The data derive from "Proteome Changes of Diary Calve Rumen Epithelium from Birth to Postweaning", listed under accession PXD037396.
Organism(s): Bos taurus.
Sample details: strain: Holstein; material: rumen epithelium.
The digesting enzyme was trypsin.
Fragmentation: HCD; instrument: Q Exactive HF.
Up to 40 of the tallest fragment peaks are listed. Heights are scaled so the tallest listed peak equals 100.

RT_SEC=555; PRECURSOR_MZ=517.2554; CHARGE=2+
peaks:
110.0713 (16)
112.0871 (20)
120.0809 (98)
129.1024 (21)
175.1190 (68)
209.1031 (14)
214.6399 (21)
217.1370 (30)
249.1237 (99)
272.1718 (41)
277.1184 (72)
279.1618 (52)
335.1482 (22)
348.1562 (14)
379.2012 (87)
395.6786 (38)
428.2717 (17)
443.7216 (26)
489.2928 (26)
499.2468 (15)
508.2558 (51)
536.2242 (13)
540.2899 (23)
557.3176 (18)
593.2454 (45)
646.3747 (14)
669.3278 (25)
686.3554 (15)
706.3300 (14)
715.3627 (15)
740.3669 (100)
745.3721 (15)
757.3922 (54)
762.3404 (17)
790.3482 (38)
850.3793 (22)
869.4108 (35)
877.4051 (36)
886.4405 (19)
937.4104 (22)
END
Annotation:
112.0871  immonium R-NH3
120.0809  immonium F
175.1190  y1
249.1237  a2
272.1718  y2
277.1184  b2
279.1618  y4^2
348.1562  b3
379.2012  y6^2
428.2717  y3
443.7216  y7^2
508.2558  prec-H2O^2
540.2899  y4-NH3
557.3176  y4
669.3278  y5-NH3
686.3554  y5
740.3669  y6-NH3
757.3922  y6
762.3404  b6
869.4108  y7-NH3
886.4405  y7
Assignment: FEAEERPR
Match confidence: 99%
Lower-ranked matches: none
Modifications: none
Elemental formula: C44H68N14O15
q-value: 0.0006
From protein: Peroxiredoxin-4 (PRDX4, Q9BGI2)
Residues: 41-48
Protein's organism: Bos taurus
Specificity: one end was not made by the enzyme